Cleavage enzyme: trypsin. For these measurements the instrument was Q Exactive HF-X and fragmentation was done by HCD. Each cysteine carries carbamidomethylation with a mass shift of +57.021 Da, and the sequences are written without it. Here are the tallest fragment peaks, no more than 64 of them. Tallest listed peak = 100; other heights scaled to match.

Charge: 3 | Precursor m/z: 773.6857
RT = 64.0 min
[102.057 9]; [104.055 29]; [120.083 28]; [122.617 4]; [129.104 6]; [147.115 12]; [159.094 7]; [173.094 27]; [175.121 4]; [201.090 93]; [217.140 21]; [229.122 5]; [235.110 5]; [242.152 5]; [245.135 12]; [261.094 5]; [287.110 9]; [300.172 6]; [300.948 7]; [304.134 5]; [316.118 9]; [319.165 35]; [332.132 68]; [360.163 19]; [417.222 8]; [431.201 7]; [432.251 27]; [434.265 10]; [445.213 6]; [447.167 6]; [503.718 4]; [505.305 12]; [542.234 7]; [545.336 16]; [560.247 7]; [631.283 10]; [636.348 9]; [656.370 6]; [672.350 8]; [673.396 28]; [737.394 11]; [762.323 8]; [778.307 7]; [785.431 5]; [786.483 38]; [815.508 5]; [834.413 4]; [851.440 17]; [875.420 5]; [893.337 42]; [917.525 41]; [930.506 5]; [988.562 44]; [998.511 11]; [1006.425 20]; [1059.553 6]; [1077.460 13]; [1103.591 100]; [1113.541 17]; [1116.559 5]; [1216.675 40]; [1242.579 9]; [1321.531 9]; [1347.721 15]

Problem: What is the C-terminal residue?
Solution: Lysine, K.

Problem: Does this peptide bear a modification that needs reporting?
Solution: Nope.

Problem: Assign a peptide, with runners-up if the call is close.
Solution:
1. DRDEFDDLAEDFNTMASSLK [99%]

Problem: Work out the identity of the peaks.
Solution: [(102.057, "imm E"), (104.055, "imm M"), (120.083, "imm F"), (129.104, "y1-H2O"), (147.115, "y1"), (304.134, "internal TMA"), (316.118, "internal AED"), (417.222, "y8-H2O++"), (434.265, "y4"), (447.167, "b7++"), (503.718, "b8++"), (505.305, "y5"), (636.348, "y6"), (737.394, "y7"), (778.307, "b6"), (834.413, "y8-NH3"), (851.440, "y8"), (893.337, "b7"), (998.511, "y9"), (1006.425, "b8"), (1077.460, "b9"), (1113.541, "y10"), (1242.579, "y11"), (1321.531, "b11")]
Likely also present: AEMLDAMIQIIGDK (2+), giving b2 201.090, y3 319.165, b3 332.132, y4 432.251, b4 445.213, y5 545.336, b5 560.247, b6 631.283, y6 673.396, b7 762.323, y7 786.483, y8 917.525, y9 988.562, y10 1103.591, b10 1116.559, y11 1216.675, y12 1347.721